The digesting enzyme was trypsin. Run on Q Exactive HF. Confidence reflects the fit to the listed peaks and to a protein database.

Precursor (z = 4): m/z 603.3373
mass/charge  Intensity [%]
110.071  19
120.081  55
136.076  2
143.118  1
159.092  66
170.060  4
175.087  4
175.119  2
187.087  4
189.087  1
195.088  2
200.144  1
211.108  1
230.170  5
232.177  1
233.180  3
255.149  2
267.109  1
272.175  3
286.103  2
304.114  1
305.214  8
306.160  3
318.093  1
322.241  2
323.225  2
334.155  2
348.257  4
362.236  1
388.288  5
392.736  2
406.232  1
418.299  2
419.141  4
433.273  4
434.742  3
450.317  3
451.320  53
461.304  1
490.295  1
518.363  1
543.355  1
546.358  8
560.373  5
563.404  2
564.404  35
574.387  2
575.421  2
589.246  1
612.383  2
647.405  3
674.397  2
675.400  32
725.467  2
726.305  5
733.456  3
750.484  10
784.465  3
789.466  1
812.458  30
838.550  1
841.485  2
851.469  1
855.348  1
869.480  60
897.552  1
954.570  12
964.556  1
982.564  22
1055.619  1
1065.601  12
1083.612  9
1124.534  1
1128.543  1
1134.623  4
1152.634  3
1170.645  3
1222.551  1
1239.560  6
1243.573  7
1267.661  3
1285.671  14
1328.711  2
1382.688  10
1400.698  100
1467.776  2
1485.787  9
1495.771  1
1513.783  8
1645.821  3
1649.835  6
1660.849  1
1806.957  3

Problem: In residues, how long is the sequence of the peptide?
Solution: A total of 16 residues.

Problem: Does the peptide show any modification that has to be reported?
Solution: Yes, namely a TMTpro tag on the N-terminus and a TMTpro tag on K16.

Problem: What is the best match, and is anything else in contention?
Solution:
* (tmtpro)-GALEHGITSDDIFWLK(tmtpro) 0.99

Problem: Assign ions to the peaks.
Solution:
- immonium H, 110.07
- immonium F, 120.08
- immonium W, 159.09
- internal TS, 189.09
- internal HG, 195.09
- internal EH, 267.11
- internal TSD-H2O, 286.10
- internal TSD, 304.11
- whole tag, 305.21
- internal FW-CO, 306.16
- internal SDD, 318.09
- internal FW, 334.16
- b1+, 362.24
- internal TSDD, 419.14
- b2+, 433.27
- y1+, 451.32
- a3+, 518.36
- b3+, 546.36
- y2+, 564.40
- a4+, 647.41
- b4+, 675.40
- y3-NH3+, 733.46
- y3+, 750.48
- a5+, 784.47
- b5+, 812.46
- a6+, 841.49
- b6-H2O+, 851.47
- b6+, 869.48
- y4+, 897.55
- a7+, 954.57
- b7-H2O+, 964.56
- b7+, 982.56
- a8+, 1055.62
- b8-H2O+, 1065.60
- b8+, 1083.61
- b9-H2O+, 1152.63
- b9+, 1170.65
- b10-H2O+, 1267.66
- b10+, 1285.67
- b11-H2O+, 1382.69
- b11+, 1400.70
- a12+, 1485.79
- b12-H2O+, 1495.77
- b12+, 1513.78
- b13+, 1660.85

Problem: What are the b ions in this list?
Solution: b1, b2, b3, b4, b5, b6, b7, b8, b9, b10, b11, b12 and b13.

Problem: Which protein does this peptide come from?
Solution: Thioredoxin reductase 2, mitochondrial (Txnrd2, Q9Z0J5), residues 202 to 217.

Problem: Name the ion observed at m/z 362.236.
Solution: m/z 362.236 is labelled b1+, which refers to the first residue (G), charge 1+.

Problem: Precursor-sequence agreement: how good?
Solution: The expected m/z is 603.3370, making the error +0.5 ppm.